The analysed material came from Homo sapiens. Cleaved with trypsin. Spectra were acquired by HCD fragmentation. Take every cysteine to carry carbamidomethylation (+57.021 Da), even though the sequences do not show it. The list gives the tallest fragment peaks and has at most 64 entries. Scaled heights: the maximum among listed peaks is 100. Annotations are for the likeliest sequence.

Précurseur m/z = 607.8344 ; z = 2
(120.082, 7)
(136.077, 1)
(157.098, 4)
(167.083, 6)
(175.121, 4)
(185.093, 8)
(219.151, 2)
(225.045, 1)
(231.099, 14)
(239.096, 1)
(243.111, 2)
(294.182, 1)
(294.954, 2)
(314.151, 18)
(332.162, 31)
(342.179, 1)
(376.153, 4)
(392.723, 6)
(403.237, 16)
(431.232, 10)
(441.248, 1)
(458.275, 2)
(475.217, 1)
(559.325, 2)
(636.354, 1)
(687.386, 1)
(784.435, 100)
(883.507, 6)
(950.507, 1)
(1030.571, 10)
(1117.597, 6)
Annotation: 175.121 is y_1 +R | 458.275 is y_4 +PSV | 559.325 is y_5 +T | 687.386 is y_6 +Q | 784.435 is y_7 +P | 392.723 is y_7^2 | 883.507 is y_8 +V | 1030.571 is y_9 +F | 1117.597 is y_10 +S | 185.093 is b_2 +PS | 332.162 is b_3 +F | 431.232 is b_4 +V | 441.248 is y_4-NH3 | 167.083 is b_2-H2O | 314.151 is b_3-H2O | 157.098 is a_2 | 403.237 is a_4 | 120.082 is Imm-F
Putative IDs:
- PSFVPQTPSVR: very high
PTMs: none
Elemental formula: C55H87N15O16
Matched intensity: 88%
Cleavages seen: 8 of 10